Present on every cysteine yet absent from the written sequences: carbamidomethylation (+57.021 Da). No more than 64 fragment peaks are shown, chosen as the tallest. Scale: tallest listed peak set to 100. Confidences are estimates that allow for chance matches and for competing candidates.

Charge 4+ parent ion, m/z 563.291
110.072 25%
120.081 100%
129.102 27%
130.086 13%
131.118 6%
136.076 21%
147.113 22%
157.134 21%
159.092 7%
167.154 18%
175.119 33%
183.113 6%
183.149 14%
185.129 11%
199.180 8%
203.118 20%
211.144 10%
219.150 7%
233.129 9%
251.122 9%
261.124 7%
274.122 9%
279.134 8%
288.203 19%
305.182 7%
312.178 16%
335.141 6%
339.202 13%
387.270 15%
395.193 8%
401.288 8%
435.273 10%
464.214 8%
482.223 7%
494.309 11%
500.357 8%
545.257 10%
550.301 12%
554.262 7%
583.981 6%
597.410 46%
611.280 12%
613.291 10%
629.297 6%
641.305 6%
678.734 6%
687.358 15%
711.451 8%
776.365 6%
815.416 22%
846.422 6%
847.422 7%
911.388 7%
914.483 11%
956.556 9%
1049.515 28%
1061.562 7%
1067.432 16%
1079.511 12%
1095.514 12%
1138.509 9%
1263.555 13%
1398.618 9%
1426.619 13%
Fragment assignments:
597.410 → y5
175.119 → y1
136.076 → immonium Y
288.203 → y2
1067.432 → b10
387.270 → y3
1263.555 → b12
1426.619 → b13
494.309 → y8^2
1398.618 → a13
500.357 → y4
711.451 → y6
Top candidate: SGQTQPETLSVPYLNPLVLR, carrying a calcium ion in place of two protons (+37.947 Da) at an undetermined site
Assignment confidence: 0.40
Measured neutral mass: 2249.135 Da

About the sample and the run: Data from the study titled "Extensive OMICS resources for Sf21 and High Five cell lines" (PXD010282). Species in the dataset: Spodoptera frugiperda and Trichoplusia ni. Sample details: strain: Sf21; material: cells; extract: tryptic peptides, high pH reversed-phase prefractionated; method: MaxQuant Andromeda peak list, HCD FTMS. The proteins underwent trypsin digestion. The software merged each recognised isotope cluster into one peak at charge 1.